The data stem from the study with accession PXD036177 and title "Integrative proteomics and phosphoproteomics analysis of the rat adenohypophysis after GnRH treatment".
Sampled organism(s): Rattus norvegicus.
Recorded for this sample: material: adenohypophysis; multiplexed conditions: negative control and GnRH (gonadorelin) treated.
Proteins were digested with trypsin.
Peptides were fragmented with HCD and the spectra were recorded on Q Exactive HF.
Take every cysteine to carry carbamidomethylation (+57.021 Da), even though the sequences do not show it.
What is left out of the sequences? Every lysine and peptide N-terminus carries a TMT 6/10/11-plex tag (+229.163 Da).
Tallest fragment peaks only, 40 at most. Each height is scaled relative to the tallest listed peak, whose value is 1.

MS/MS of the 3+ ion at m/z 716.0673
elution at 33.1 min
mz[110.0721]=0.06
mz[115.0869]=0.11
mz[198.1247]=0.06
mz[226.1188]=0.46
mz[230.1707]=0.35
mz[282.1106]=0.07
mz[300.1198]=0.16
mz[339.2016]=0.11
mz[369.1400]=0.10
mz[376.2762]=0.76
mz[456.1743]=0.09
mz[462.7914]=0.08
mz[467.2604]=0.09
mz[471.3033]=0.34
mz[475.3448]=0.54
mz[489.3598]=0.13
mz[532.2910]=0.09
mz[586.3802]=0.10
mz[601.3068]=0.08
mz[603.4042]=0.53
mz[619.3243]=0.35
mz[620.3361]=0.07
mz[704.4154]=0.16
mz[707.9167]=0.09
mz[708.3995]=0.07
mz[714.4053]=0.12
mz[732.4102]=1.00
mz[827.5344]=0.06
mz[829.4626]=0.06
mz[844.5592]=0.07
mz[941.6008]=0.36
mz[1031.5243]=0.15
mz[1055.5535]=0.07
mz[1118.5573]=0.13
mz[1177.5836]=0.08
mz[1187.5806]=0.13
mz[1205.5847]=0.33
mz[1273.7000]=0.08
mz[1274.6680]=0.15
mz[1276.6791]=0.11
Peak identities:
| m/z | ion |
|---|---|
| 198.12 | int. PQ-CO |
| 226.12 | int. PQ |
| 230.17 | whole tag |
| 282.11 | int. PSD-H2O |
| 300.12 | int. PSD |
| 339.20 | int. PQL |
| 376.28 | y1 |
| 462.79 | y6-NH3++ |
| 467.26 | int. PQLQ |
| 471.30 | y6++ |
| 475.34 | y2 |
| 532.29 | b3 |
| 586.38 | y3-NH3 |
| 603.40 | y3 |
| 619.32 | b4 |
| 704.42 | a5 |
| 714.41 | b5-H2O |
| 732.41 | b5 |
| 829.46 | b6 |
| 941.60 | y6 |
| 1031.52 | b8 |
| 1118.56 | b9 |
| 1177.58 | a10 |
| 1187.58 | b10-H2O |
| 1205.58 | b10 |
Assignment: SSQSLPSDSSPQLQVK
Confidence in the match: high
Monoisotopic mass: 2145.1683 Da
Mass error: +5.5 ppm
Bonds covered: 10 of 15
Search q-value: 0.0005
From protein: phosphoinositide 5-phosphatase (Synj1, A0A8I6AFG5)
Location: 1316-1331
Protein's organism: Rattus norvegicus
Residues whose order the peaks leave open: S1-Q3, S7-D8, P11-L13